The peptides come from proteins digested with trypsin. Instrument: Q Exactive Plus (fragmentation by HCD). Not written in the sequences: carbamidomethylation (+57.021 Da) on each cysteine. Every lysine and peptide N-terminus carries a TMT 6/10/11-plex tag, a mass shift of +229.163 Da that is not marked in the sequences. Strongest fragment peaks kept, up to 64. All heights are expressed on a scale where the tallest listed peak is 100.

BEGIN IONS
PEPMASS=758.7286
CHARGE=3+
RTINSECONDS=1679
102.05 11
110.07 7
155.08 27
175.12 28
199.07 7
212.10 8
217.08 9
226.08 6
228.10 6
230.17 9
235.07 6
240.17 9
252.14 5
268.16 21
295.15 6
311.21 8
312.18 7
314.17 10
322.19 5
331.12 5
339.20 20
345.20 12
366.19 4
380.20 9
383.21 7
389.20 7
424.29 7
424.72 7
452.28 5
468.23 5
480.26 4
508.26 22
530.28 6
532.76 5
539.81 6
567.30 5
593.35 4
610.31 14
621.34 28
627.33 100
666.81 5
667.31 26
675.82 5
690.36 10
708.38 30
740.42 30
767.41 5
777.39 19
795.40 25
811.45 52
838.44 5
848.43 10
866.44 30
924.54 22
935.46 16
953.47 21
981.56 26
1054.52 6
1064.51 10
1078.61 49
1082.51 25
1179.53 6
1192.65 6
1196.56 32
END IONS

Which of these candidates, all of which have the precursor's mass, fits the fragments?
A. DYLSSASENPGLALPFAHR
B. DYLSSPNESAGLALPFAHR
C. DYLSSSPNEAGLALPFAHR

Answer: A, DYLSSASENPGLALPFAHR. Count the b and y ions that match: 22 for A, 15 for B and 15 for C.

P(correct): 0.99
Labelled peaks: {"627.33": "y5", "811.45": "y7", "1078.61": "y10", "1196.56": "b9", "866.44": "b6", "708.38": "b4", "740.42": "y6", "175.12": "y1", "621.34": "b3", "155.08": "PG internal", "981.56": "y9", "795.40": "b5", "1082.51": "b8", "508.26": "b2", "924.54": "y8", "953.47": "b7", "268.16": "PGL internal", "339.20": "PGLA internal", "777.39": "b5-H2O", "935.46": "b7-H2O", "610.31": "y5-NH3", "345.20": "b1", "102.05": "E immonium", "848.43": "b6-H2O", "314.17": "y5^2+", "690.36": "b4-H2O", "1064.51": "b8-H2O", "217.08": "SE internal", "230.17": "cleaved tag", "212.10": "NP internal", "312.18": "y2", "199.07": "SE-H2O internal", "383.21": "y3", "110.07": "H immonium", "530.28": "y4", "539.81": "y10^2+", "295.15": "y2-NH3", "1179.53": "b9-NH3", "1054.52": "a8", "1192.65": "y11", "331.12": "SEN internal", "452.28": "PGLAL internal", "767.41": "a5", "838.44": "a6", "366.19": "y3-NH3", "480.26": "a2", "593.35": "a3"}